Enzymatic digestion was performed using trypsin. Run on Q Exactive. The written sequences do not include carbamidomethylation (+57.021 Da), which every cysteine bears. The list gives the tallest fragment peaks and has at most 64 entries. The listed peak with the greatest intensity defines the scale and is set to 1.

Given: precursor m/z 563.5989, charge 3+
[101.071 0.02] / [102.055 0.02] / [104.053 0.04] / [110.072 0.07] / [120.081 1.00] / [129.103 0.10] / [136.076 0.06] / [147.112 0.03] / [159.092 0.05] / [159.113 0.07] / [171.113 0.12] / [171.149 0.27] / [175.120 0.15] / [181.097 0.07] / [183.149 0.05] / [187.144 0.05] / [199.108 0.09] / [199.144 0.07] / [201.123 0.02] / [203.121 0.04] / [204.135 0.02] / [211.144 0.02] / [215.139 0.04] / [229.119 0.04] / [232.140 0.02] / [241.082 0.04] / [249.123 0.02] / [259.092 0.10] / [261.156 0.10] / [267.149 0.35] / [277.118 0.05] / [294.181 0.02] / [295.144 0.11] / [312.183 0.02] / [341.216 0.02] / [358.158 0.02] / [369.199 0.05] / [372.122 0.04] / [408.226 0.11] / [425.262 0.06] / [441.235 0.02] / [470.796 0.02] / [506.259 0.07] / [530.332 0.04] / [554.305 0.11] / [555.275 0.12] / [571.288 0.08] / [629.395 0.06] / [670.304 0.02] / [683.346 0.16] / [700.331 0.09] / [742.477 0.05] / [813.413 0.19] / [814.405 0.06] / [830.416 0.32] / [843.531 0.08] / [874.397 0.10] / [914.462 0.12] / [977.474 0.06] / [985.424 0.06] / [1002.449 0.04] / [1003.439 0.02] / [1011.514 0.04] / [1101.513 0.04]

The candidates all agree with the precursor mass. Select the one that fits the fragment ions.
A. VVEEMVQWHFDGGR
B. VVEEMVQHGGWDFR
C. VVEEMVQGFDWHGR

Pick C, VVEEMVQGFDWHGR.

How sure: high
Fragment annotation: 175.120 = y1 +R; 232.140 = y2 +G; 369.199 = y3 +H; 555.275 = y4 +W; 670.304 = y5 +D; 874.397 = y7 +GF; 1002.449 = y8 +Q; 1101.513 = y9 +V; 199.144 = b2 +VV; 985.424 = y8-NH3; 171.149 = a2; 358.158 = internal VEE; 101.071 = imm(Q); 102.055 = imm(E); 104.053 = imm(M); 110.072 = imm(H); 120.081 = imm(F); 159.092 = imm(W)